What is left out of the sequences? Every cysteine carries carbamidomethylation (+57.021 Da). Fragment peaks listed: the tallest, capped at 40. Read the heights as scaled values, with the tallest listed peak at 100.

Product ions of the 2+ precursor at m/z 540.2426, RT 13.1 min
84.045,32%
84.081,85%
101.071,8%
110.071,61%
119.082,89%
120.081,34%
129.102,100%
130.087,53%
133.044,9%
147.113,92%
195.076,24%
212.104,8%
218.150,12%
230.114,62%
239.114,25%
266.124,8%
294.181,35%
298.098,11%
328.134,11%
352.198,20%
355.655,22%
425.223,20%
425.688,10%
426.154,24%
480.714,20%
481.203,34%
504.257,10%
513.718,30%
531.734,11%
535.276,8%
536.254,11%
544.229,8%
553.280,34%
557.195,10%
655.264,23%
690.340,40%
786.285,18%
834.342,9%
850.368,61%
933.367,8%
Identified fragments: 147.113 = y1 +K; 294.181 = y2 +F; 425.223 = y3 +M; 553.280 = y4 +Q; 690.340 = y5 +H; 850.368 = y6 +C; 425.688 = y6++; 230.114 = b2 +TQ; 655.264 = b5 +CHQ; 328.134 = b5++; 933.367 = b7 +MF; 129.102 = y1-H2O; 130.087 = y1-NH3; 536.254 = y4-NH3; 481.203 = y7-NH3++; 212.104 = b2-H2O; 266.124 = int HQ; 298.098 = int CH; 426.154 = int QCH; 557.195 = int CHQM; 84.045 = Imm-Q-NH3; 84.081 = Imm-K-NH3; 101.071 = Imm-Q; 110.071 = Imm-H; 120.081 = Imm-F; 133.044 = Imm-C(cam)
Shortlist: {"TQCHQMFK": "near certain, 99%"}
Modifications: only the fixed ones; Matched intensity: 74%; Backbone bonds with an ion: 6 of 7; Protein's organism: Homo sapiens; Measured neutral mass: 1078.471 Da; Order taken from the database: T1-Q2

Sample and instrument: The sample under study is from Homo sapiens. Experimental condition: strain: U2OS; treatment: hydroxyurea; time: 24 h; extract: His10-SUMO-2 conjugate purification (denaturing). Enzyme: trypsin. Ion dissociation was performed by HCD.